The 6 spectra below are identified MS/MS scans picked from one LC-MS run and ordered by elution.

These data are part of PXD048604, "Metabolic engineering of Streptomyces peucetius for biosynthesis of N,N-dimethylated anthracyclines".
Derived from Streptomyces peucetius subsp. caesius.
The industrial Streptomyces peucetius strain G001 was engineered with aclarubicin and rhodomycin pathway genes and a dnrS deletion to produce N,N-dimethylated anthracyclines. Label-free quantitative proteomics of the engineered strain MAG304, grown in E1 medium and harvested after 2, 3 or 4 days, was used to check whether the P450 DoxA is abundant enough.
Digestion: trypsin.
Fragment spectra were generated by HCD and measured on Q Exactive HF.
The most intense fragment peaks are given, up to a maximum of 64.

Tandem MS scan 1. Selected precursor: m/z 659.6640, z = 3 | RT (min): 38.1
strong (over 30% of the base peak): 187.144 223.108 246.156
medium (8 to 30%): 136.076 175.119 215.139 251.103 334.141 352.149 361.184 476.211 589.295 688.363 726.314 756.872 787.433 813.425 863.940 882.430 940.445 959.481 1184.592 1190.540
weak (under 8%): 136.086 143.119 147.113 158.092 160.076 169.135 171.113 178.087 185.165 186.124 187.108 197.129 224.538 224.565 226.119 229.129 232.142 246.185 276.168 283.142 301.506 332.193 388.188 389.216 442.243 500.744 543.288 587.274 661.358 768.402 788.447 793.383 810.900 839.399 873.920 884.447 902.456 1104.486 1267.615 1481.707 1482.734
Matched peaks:
175.12  y1
246.16  y2
361.18  y3
476.21  y4
589.30  y5
688.36  y6
787.43  y7
902.46  y8
959.48  y9
1184.59  y11
756.87  y14²⁺
813.43  y15²⁺
863.94  y16²⁺
251.10  b2
352.15  b3
793.38  b7
1190.54  b11
158.09  y1-NH3
229.13  y2-NH3
884.45  y8-H2O
334.14  b3-H2O
388.19  b7-H2O²⁺
500.74  b9-H2O²⁺
223.11  a2
143.12  internal-LG-CO
171.11  internal-LG
187.14  internal-TL-CO
197.13  internal-TL-H2O
215.14  internal-TL
226.12  internal-PQ
283.14  internal-PQG
442.24  internal-LGRD
136.08  immonium Y
Possible peptides:
#1 SYTLGRDPQGDVVIDDAR (prob. 99%)
Monoisotopic mass: 1975.9599 Da

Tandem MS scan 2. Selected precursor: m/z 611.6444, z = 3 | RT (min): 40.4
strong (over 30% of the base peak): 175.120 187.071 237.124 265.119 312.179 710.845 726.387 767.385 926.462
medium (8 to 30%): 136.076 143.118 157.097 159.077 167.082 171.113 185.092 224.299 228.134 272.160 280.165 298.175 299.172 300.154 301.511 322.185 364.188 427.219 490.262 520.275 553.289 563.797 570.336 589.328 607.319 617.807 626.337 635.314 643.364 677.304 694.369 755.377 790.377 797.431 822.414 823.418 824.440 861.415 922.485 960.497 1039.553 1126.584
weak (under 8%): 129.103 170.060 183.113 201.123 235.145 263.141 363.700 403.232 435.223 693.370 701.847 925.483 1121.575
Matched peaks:
175.12  y1
643.36  y6
322.19  y6²⁺
553.29  y10²⁺
617.81  y11²⁺
710.85  y13²⁺
767.39  y14²⁺
187.07  b2
300.15  b3
626.34  y6-NH3
755.38  y7-NH3
925.48  y9-NH3
701.85  y13-H2O²⁺
159.08  a2
272.16  a3
136.08  immonium Y
Possible peptides:
#1 DAILGEEYGIEGTGPRR (prob. 90%)
Monoisotopic mass: 1831.9064 Da

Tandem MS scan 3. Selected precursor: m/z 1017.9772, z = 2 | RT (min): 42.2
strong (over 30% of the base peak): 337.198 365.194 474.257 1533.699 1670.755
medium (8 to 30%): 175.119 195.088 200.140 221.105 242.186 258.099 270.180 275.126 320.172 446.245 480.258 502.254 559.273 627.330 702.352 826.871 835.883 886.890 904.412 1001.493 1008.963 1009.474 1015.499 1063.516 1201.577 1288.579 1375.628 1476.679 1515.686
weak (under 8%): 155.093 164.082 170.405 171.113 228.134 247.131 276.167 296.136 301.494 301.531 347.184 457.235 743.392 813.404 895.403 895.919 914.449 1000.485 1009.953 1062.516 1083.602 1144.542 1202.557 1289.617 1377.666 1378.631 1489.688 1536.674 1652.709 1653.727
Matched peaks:
175.12  y1
276.17  y2
480.26  y4
627.33  y5
813.40  y6
914.45  y7
1015.50  y8
1144.54  y9
1201.58  y10
1375.63  y12
1476.68  y13
1533.70  y14
1670.76  y15
835.88  y15²⁺
904.41  y16²⁺
228.13  b3
365.19  b4
502.25  b5
559.27  b6
1515.69  y14-H2O
1653.73  y15-NH3
826.87  y15-H2O²⁺
895.40  y16-H2O²⁺
347.18  b4-H2O
200.14  a3
337.20  a4
474.26  a5
1008.96  prec-H2O²⁺
195.09  internal-HG
247.13  internal-HH-CO
275.13  internal-HH
296.14  internal-HGT
Possible peptides:
#1 AGVHHGTSSGETTWFGFTR (prob. 99%)
Monoisotopic mass: 2033.9344 Da

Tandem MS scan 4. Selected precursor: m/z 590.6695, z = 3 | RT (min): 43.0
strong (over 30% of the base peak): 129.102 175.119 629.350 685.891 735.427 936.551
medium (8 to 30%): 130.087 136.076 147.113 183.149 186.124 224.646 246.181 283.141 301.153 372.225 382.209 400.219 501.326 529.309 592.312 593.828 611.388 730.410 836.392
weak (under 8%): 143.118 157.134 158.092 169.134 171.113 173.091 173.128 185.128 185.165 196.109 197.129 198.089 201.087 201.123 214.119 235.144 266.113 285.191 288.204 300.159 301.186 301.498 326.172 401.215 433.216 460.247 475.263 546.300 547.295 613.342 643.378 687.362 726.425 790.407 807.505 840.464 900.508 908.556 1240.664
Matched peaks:
175.12  y1
501.33  y4
529.31  y9²⁺
593.83  y10²⁺
629.35  y11²⁺
685.89  y12²⁺
735.43  y13²⁺
301.15  b3
400.22  b4
158.09  y1-NH3
613.34  y5-NH3
726.43  y6-NH3
840.46  y7-NH3
1240.66  y11-NH3
283.14  b3-H2O
382.21  b4-H2O
372.23  a4
143.12  internal-GL-CO
157.13  internal-IA-CO
171.11  internal-GL
173.09  internal-AE-CO
173.13  internal-SL-CO
185.13  internal-IA
186.12  internal-GK
201.09  internal-AE
201.12  internal-SL
285.19  internal-GKV
Possible peptides:
#1 DGKVIAESLNIEGLRR (prob. 99%)
Monoisotopic mass: 1768.9795 Da

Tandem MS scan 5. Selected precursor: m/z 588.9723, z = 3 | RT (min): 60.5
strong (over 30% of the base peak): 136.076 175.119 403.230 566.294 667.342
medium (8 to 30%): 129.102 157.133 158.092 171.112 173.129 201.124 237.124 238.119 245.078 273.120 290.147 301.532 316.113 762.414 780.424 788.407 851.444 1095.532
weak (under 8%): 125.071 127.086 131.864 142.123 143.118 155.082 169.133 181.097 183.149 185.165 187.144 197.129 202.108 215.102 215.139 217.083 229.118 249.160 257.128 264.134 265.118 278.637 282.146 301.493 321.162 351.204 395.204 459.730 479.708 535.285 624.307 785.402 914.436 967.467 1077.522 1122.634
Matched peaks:
175.12  y1
290.15  y2
403.23  y3
566.29  y4
667.34  y5
780.42  y6
1095.53  y9
171.11  b2
785.40  b8
914.44  b9
158.09  y1-NH3
273.12  y2-NH3
762.41  y6-H2O
1077.52  y9-H2O
351.20  b4-H2O
967.47  b10-H2O
143.12  a2
127.09  internal-GP-CO
155.08  internal-GP
173.13  internal-TV-CO
187.14  internal-LT-CO
197.13  internal-LT-H2O
201.12  internal-TV
215.10  internal-VD
215.14  internal-LT
217.08  internal-DE-CO
229.12  internal-ID
237.12  internal-TY-CO
245.08  internal-DE
265.12  internal-TY
316.11  internal-DEA
136.08  immonium Y
Possible peptides:
#1 LGPTTTVDEALTYIDR (prob. 99%)
Monoisotopic mass: 1763.8941 Da

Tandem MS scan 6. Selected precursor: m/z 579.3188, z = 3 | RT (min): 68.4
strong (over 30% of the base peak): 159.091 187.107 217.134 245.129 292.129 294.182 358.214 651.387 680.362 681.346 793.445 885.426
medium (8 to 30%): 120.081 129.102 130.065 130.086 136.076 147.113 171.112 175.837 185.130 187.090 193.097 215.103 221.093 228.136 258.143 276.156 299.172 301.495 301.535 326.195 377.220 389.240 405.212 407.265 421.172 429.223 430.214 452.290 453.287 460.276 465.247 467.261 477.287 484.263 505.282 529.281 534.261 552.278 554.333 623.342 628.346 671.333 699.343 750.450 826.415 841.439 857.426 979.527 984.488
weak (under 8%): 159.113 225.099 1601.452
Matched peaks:
147.11  y1
276.16  y2
389.24  y3
460.28  y4
623.34  y5
680.36  y6
793.45  y7
529.28  b6
628.35  b7
130.09  y1-NH3
258.14  y2-H2O
826.42  b9-H2O
129.10  a2
228.14  internal-GLG
292.13  internal-GYA
299.17  internal-GLGA
405.21  internal-LGYA
136.08  immonium Y
Possible peptides:
#1 VGLGAMVESVLGYALEK (prob. 99%)
Monoisotopic mass: 1734.9226 Da